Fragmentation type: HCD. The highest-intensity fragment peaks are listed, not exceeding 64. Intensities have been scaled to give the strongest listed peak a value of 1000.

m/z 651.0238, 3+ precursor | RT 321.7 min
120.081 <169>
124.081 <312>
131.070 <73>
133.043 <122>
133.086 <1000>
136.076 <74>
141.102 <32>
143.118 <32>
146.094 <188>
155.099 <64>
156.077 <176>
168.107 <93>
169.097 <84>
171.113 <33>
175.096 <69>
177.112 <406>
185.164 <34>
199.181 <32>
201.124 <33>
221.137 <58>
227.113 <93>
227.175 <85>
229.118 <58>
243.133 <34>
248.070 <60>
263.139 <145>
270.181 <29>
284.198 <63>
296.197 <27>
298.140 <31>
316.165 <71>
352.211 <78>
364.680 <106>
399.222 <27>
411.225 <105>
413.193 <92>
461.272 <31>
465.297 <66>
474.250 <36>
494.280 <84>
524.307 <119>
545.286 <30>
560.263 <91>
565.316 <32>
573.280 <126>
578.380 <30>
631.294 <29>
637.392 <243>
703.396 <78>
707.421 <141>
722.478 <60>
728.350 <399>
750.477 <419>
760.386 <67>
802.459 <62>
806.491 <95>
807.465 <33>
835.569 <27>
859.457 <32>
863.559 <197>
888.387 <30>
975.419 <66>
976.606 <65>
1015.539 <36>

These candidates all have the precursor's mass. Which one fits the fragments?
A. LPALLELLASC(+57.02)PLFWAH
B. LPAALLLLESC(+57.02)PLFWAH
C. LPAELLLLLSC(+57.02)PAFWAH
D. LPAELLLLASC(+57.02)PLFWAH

Option C: LPAELLLLLSC(+57.02)PAFWAH.

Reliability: near certain, 99%
Ion assignments: 156.08 y1 | 227.11 y2 | 413.19 y3 | 560.26 y4 | 631.29 y5 | 728.35 y6 | 364.68 y6^2 | 888.39 y7 | 975.42 y8 | 411.23 b4 | 524.31 b5 | 637.39 b6 | 750.48 b7 | 863.56 b8 | 722.48 a7 | 835.57 a8 | 298.14 int(PAE) | 316.17 int(PAF) | 573.28 int(PAFWA) | 120.08 Imm-F | 133.04 Imm-C(cam)